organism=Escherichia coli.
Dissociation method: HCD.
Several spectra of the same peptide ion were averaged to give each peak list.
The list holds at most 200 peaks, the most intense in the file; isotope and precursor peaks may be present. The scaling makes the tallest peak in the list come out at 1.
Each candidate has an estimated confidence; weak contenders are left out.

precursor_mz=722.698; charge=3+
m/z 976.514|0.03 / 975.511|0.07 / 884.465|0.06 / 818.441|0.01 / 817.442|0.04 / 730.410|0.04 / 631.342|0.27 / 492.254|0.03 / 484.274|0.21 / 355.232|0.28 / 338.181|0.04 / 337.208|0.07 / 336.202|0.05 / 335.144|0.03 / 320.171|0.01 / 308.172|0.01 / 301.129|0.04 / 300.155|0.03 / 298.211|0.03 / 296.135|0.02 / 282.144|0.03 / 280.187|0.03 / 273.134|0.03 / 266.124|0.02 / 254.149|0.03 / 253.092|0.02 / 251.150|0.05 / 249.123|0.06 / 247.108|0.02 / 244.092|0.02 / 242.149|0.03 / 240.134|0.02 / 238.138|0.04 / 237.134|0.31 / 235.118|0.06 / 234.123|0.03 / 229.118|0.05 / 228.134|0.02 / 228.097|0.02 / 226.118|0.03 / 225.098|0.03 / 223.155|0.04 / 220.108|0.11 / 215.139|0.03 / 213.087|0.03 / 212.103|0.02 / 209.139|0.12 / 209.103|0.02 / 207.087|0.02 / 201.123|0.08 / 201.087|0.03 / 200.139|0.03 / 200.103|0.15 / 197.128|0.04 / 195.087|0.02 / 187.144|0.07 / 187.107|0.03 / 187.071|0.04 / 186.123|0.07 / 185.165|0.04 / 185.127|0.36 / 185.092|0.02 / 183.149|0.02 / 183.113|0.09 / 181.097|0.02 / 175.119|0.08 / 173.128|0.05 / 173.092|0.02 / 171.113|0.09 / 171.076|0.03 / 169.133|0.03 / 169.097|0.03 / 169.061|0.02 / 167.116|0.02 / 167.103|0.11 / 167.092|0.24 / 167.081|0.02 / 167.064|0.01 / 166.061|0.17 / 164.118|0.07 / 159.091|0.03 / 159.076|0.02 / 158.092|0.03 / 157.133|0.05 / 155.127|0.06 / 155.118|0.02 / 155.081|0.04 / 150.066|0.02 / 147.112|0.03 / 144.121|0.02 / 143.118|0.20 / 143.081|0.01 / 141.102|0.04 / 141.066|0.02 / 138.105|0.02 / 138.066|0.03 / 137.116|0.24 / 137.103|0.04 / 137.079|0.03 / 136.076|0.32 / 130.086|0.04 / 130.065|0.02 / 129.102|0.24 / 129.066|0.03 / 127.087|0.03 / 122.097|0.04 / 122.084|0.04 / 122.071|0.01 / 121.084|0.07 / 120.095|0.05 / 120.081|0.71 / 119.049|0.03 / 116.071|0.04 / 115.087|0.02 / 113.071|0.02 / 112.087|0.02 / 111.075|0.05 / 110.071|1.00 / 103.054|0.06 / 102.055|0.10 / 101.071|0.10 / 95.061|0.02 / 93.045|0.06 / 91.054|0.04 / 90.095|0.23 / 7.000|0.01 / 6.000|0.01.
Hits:
* VHVM(ox)SHALHYGTSVFEGIR(+10) [confident, 98%]
Modifications: oxidation on M4 and a heavy SILAC label on R19
Calculated mass: 2165.0716 Da
Share of listed intensity explained: 54%
Species: Escherichia coli
Assignments: 102.055 (Imm-E) | 110.071 (Imm-H) | 111.075 (Imm-H isotope) | 120.081 (Imm-F) | 121.084 (Imm-F isotope) | 136.076 (Imm-Y) | 137.079 (Imm-Y isotope) | 141.066 (int GT-H2O) | 143.118 (int GI-CO) | 144.121 (int GI-CO isotope) | 159.076 (int GT) | 167.116 (y1-H2O+) | 169.061 (int EG-H2O) | 169.097 (int SV-H2O) | 171.113 (int GI) | 185.127 (y1+) | 187.071 (int EG) | 187.107 (int SV) | 207.087 (int SH-H2O) | 209.103 (int HA) | 209.139 (a2+) | 223.155 (int LH-CO) | 225.098 (int SH) | 237.134 (b2+) | 238.138 (b2+ isotope) | 247.108 (int VM(ox)) | 251.150 (int LH) | 273.134 (int HY-CO) | 282.144 (int EGI-H2O) | 296.135 (int SHA) | 298.211 (y2+) | 300.155 (int EGI) | 301.129 (int HY) | 336.202 (b3+) | 355.232 (y3+) | 484.274 (y4+) | 631.342 (y5+) | 730.410 (y6+) | 817.442 (y7+) | 818.441 (y7+ isotope) | 975.511 (y9+) | 976.514 (y9+ isotope)